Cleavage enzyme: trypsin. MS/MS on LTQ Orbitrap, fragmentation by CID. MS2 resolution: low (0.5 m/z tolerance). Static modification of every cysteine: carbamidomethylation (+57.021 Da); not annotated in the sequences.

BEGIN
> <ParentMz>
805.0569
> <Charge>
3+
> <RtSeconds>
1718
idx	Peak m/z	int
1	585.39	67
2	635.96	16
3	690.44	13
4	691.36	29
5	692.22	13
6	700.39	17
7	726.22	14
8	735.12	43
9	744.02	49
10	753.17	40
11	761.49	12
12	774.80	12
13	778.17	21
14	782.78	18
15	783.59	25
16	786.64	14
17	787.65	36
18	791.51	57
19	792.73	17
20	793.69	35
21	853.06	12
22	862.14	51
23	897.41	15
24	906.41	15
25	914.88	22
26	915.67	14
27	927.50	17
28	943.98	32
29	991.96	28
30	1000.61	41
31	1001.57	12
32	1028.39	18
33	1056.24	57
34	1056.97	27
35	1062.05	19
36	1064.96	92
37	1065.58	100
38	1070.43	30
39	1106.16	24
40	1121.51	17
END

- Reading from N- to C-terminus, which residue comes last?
  K = lysine.

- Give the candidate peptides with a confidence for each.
  NGLENYAFSM[Oxidation]KNTINDPNVAGK [near certain]

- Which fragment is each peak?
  {"y19^2": 1064.96, "y6": 585.39, "b14-18^2": 791.51, "y16^2": 862.14, "b13^2": 744.02, "y18^2": 1000.61, "y14^2": 753.17, "b19^2": 1070.43, "b6": 691.36, "b16^2": 914.88, "y10": 1028.39, "y7": 700.39, "y9": 927.50, "y20^2": 1121.51, "y12^2": 635.96, "b6 iso1": 692.22}

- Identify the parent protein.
  Heat shock 70 kDa protein 4 (P11145), residues 543 to 564 (other genes whose proteins hold it: 1).

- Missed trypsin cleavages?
  n = 1; after K11.